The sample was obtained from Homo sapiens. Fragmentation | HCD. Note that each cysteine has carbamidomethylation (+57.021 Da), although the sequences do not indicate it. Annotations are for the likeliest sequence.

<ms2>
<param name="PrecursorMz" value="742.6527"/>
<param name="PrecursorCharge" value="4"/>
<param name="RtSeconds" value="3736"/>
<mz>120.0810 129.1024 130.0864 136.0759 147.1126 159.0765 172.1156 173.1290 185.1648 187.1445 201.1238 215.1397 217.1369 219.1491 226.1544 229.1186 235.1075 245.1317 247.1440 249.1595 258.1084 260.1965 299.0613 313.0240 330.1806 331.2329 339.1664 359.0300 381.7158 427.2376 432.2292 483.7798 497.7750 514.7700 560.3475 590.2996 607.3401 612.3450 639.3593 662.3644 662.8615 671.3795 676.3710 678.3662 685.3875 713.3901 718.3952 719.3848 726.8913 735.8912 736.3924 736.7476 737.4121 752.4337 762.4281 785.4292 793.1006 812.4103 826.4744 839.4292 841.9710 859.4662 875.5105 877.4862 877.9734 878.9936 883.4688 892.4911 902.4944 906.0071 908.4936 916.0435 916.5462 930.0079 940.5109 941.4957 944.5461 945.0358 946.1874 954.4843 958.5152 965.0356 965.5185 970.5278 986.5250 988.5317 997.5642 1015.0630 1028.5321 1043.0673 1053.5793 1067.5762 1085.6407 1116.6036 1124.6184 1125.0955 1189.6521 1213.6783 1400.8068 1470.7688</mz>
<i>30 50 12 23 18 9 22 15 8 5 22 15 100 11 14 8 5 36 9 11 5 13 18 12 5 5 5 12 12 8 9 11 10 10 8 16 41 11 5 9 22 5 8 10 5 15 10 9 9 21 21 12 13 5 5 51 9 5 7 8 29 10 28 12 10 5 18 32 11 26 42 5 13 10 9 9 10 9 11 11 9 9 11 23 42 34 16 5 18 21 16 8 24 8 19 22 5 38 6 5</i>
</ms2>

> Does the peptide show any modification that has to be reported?
No, none.

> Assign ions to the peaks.
120.0810 Imm-F; 129.1024 y1-H2O; 130.0864 y1-NH3; 136.0759 Imm-Y; 147.1126 y1; 159.0765 int(SA); 173.1290 int(SL-CO); 187.1445 int(TL-CO); 201.1238 int(SL); 215.1397 int(TL); 217.1369 a2; 226.1544 int(PK); 229.1186 int(VE); 235.1075 int(FS); 245.1317 b2; 258.1084 int(EQ); 260.1965 y2; 331.2329 y3; 560.3475 y6; 607.3401 y12 2+; 662.3644 y13-H2O 2+; 662.8615 y13-NH3 2+; 671.3795 y13 2+; 726.8913 y14-H2O 2+; 735.8912 y14 2+; 736.3924 y14 2+ isotope; 785.4292 y15 2+; 841.9710 y16 2+; 859.4662 y24 3+; 877.9734 b15 2+; 883.4688 b7; 892.4911 y17 2+; 908.4936 y25 3+; 946.1874 y26 3+; 970.5278 y10-H2O; 986.5250 y19 2+; 988.5317 y10; 1043.0673 y20 2+; 1053.5793 b9; 1213.6783 y12; 1470.7688 y14

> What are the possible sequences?
MLFSLKYLGMTLVEQPKGEELSAAAIK (almost certain)

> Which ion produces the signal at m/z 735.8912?
The ion at m/z 735.8912 is y14 2+, corresponding to the last 14 residues (EQPKGEELSAAAIK), charge 2+.